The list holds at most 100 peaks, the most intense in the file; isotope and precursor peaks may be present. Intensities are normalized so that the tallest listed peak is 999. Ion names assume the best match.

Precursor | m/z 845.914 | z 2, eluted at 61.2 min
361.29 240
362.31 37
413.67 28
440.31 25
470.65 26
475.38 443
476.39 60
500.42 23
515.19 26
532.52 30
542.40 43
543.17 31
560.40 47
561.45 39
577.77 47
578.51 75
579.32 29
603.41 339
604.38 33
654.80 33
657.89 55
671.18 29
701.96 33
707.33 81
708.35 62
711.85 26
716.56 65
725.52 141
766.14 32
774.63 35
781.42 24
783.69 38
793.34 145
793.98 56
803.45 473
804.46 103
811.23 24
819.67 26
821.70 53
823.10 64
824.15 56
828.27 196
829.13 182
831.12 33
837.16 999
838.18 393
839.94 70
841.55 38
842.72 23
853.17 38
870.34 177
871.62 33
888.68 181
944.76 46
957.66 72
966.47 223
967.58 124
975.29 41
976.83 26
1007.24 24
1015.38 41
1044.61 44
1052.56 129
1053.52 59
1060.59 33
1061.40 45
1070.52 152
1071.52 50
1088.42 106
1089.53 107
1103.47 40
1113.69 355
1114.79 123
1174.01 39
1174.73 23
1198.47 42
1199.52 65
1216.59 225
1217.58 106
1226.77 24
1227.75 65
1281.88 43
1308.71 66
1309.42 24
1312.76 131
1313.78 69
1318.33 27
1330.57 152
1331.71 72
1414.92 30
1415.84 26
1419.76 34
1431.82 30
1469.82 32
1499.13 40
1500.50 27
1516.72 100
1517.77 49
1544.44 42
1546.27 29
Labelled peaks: 837.16 -> precursor-H2O^2 | 803.45 -> y6 | 475.38 -> y3 | 1113.69 -> y8 | 603.41 -> y4 | 361.29 -> y2 | 1216.59 -> b10 | 966.47 -> y7 | 888.68 -> b7 | 870.34 -> b7-H2O | 1070.52 -> b9-H2O | 1330.57 -> b11 | 725.52 -> b6 | 1312.76 -> b11-H2O | 967.58 -> y7 13C | 1114.79 -> y8 13C | 1217.58 -> b10 13C | 1088.42 -> b9 | 804.46 -> y6 13C | 1516.72 -> b12 | 707.33 -> b6-H2O | 578.51 -> b5 | 1331.71 -> b11 13C | 957.66 -> b8-H2O | 716.56 -> y5 | 476.39 -> y3 13C | 1071.52 -> b9-H2O 13C | 1517.77 -> b12 13C | 560.40 -> b5-H2O | 362.31 -> y2 13C | 604.38 -> y4 13C | 1414.92 -> y11 | 579.32 -> b5 13C | 1415.84 -> y11 13C | 1226.77 -> y9
Peptide matches: {"EFTSLFYSLQNWR": "99%"}
Mods: none
Formula: C80H111N19O22
Calculated mass: 1689.8151 Da
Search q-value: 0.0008
Residues the ladder does not order: E1-F2, T3-S4

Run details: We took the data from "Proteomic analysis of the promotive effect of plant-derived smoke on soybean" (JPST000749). Sample conditions: organism: Glycine max (soybean). The sample was digested using trypsin. Mass spectrometer: LTQ Orbitrap. The fragment scans are low resolution (about ±0.5 m/z).